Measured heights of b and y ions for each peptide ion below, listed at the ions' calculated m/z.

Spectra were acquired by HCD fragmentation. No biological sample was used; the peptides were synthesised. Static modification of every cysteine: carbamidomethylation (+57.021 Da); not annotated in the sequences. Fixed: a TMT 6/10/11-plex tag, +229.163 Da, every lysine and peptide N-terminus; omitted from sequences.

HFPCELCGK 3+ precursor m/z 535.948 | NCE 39
257.652 120 b2^2
297.168 80 y3^2
306.179 100 b3^2
367.229 769 b1
376.276 200 y1
386.194 260 b4^2
433.297 769 y2
450.715 210 b5^2
507.257 20 b6^2
514.298 999 b2
546.773 10 y7^2
593.328 749 y3
706.412 180 y4
771.381 50 b4
835.455 60 y5
900.424 100 b5
995.485 20 y6
1013.508 10 b6

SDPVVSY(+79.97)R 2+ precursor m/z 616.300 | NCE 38
175.119 659 y1
317.202 120 b1
418.149 30 y2
432.229 989 b2
505.181 80 y3
529.282 60 b3
604.249 60 y4
628.350 210 b4
727.419 130 b5
800.370 999 y6

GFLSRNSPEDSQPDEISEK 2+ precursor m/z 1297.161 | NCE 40
287.192 170 b1
376.276 759 y1
434.260 230 b2
505.318 220 y2
547.344 250 b3
592.350 450 y3
634.376 210 b4
666.841 180 b10^2
705.434 150 y4
790.477 190 b5
834.477 390 y5
880.426 150 b14^2
904.520 130 b6
1046.557 460 y7
1217.648 90 b9
1261.647 220 y9
1332.675 999 b10

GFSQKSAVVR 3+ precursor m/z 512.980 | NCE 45
175.119 999 y1
274.187 60 y2
287.192 80 b1
373.256 10 y3
434.260 60 b2
444.293 40 y4
503.808 100 b5^2
521.292 60 b3
531.325 60 y5
547.324 180 b6^2
552.340 20 y8^2
582.843 160 b7^2
625.875 20 y9^2
632.377 40 b8^2
649.351 70 b4
681.911 20 b9^2
1103.673 20 y8

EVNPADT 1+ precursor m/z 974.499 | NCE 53
235.092 10 y2
359.213 999 b1
403.182 10 y4
458.281 210 b2
572.324 140 b3
669.377 20 b4

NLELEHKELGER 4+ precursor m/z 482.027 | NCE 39
175.119 440 y1
304.162 20 y2
344.213 719 b1
361.183 260 y3
366.547 350 y7^3
409.561 10 y8^3
441.599 110 b7^3
447.256 30 y9^3
457.297 769 b2
474.267 350 y4
480.787 869 y6^2
483.266 120 b6^2
484.613 120 b8^3
522.308 20 b9^3
541.315 40 b10^3
549.317 739 y7^2
584.330 40 b11^3
586.340 999 b3
603.310 290 y5
613.838 290 y8^2
661.895 10 b7^2
670.380 140 y9^2
699.424 270 b4
726.417 20 b8^2
734.901 40 y10^2
791.444 20 y11^2
811.469 10 b10^2
828.466 240 b5

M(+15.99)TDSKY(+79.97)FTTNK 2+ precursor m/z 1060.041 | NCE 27
376.276 350 y1
377.206 150 b1
478.253 70 b2
490.319 180 y2
591.366 110 y3
593.280 999 b3
680.312 70 b4
692.414 160 y4
763.905 949 y8^2
821.418 110 y9^2
839.482 100 y5
871.942 190 y10^2
1037.570 140 b5
1526.802 799 y8
1742.877 90 y10
1743.807 110 b10

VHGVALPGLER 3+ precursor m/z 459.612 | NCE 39
175.119 280 y1
233.652 649 b2^2
262.163 989 b3^2
286.164 270 y5^2
304.162 30 y2
311.697 569 b4^2
329.239 240 b1
347.216 310 b5^2
417.246 50 y3
466.298 160 b2
474.267 350 y4
523.319 629 b3
571.320 999 y5
622.387 240 b4
684.404 70 y6
693.424 220 b5
755.441 140 y7
806.509 10 b6
854.509 10 y8
911.531 10 y9

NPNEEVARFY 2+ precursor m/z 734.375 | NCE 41
182.081 70 y1
329.150 130 y2
344.213 999 b1
441.266 70 b2
485.251 100 y3
555.309 210 b3
556.288 190 y4
570.304 120 b8^2
643.838 10 b9^2
655.356 290 y5
684.351 460 b4
784.399 220 y6
813.394 779 b5
912.462 190 b6
913.441 150 y7
983.500 130 b7
1027.484 110 y8
1124.537 589 y9

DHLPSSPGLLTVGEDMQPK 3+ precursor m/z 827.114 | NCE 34
345.197 50 b1
376.276 140 y1
433.732 70 b6^2
473.328 999 y2
482.256 140 b2
510.769 460 b8^2
567.311 360 b9^2
595.340 430 b3
601.387 100 y3
623.853 170 b10^2
674.377 100 b11^2
732.428 120 y4
752.422 40 b13^2
779.425 80 b5
847.455 100 y5
866.457 190 b6
874.457 40 b15^2
976.497 60 y6
1020.531 50 b8
1033.519 300 y7
1132.587 70 y8
1133.615 100 b9
1233.635 80 y9
1246.699 50 b10
1346.719 20 y10
1347.747 40 b11

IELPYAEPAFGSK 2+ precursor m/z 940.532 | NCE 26
343.254 200 b1
376.276 60 y1
463.308 30 y2
472.297 390 b2
520.329 130 y3
585.381 999 b3
648.345 30 y10^2
667.398 90 y4
704.887 30 y11^2
835.488 619 y6
845.497 130 b5
916.534 160 b6
964.530 140 y7
1035.567 100 y8
1045.577 500 b7
1198.631 30 y9
1213.667 70 b9
1295.683 959 y10
1360.735 80 b10
1408.767 190 y11
1417.756 20 b11
1504.788 30 b12
1537.810 180 y12